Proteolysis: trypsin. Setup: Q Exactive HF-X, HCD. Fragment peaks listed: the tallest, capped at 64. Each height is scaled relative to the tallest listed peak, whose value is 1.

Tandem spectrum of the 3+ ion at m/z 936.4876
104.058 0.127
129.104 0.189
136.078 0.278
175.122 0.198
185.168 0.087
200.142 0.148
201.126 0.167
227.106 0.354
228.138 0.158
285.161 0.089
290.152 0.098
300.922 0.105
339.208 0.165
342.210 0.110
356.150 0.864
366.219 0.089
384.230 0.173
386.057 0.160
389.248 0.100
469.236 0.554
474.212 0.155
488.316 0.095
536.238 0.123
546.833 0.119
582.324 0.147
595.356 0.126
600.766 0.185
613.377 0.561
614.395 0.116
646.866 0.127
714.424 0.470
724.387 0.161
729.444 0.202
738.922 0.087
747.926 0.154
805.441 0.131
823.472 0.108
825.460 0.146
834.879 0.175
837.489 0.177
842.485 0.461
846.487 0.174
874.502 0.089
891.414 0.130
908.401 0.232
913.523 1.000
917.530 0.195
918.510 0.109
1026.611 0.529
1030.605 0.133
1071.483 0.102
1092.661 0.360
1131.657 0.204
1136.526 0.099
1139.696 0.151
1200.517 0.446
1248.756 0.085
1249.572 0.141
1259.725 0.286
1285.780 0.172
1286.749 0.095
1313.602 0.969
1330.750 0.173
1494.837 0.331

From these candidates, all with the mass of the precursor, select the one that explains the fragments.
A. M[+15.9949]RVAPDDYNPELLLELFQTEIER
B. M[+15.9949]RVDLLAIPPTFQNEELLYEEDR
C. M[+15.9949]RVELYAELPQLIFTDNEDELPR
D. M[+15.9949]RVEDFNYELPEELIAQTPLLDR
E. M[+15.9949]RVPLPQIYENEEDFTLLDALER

Result: D, M[+15.9949]RVEDFNYELPEELIAQTPLLDR. Totals of matched b and y ions: 1 for A, 4 for B, 1 for C, 16 for D and 1 for E.

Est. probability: 99%
Ion assignments:
175.122 y1
290.152 y2
613.377 y5
714.424 y6
842.485 y7
913.523 y8
1026.611 y9
1139.696 y10
1494.837 y13
747.926 y13^2+
908.401 b7
1071.483 b8
536.238 b8^2+
1200.517 b9
600.766 b9^2+
1313.602 b10
834.879 b13^2+
891.414 b14^2+
825.460 y7-NH3
738.922 y13-H2O^2+
227.106 int. PE
342.210 int. LLD
356.150 int. PEE
469.236 int. ELPE
582.324 int. PEELI
136.078 Y immonium
Probably mixed in: SLVDQAGATLAGMGIVIEK, 2+, precursor 937.02. Ions: b2 201.126, y3 389.248, y4 488.316, y8 846.487, y9 917.530, y10 1030.605, y11 1131.657, y13 1259.725